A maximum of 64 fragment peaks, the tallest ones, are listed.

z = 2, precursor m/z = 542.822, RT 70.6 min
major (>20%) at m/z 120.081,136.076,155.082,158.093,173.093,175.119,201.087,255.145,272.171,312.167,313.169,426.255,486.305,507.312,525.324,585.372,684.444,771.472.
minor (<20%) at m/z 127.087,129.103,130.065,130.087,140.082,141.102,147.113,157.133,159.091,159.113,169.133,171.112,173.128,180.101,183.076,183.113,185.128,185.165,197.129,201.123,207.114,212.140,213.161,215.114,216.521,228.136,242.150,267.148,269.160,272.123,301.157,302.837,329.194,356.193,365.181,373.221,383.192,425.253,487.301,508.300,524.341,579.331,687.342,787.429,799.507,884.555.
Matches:
#1 EALSVVLTPR - high, 99%
Chemical formula: C48H85N13O15 | Calculated monoisotopic mass: 1083.6288 Da | Explained intensity: 34% | Bonds covered: 8 of 9 | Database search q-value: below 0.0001 | Source protein: Type VI secretion system baseplate subunit TssK (PMI0742, B4ET54) | Location: 310-319 | Species: Proteus mirabilis | Residues the ladder does not order: E1-A2
Ions assigned: 255.15: y2-NH3 | 585.37: y5 | 175.12: y1 | 771.47: y7 | 201.09: b2 | 173.09: a2 | 486.31: y4 | 158.09: y1-NH3 | 272.17: y2 | 684.44: y6 | 183.08: b2-H2O | 373.22: y3 | 383.19: b4-H2O | 884.56: y8 | 356.19: y3-NH3

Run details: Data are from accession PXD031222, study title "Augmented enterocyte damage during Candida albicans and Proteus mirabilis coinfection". The study's record names Candida albicans and Proteus mirabilis HI4320. Conditions of this sample: strain: HI4320; medium: KBM cell culture medium; treatment: none (unconditioned medium); time: 5 h. Digestion enzyme: trypsin. The mass spectrometer was Q Exactive HF.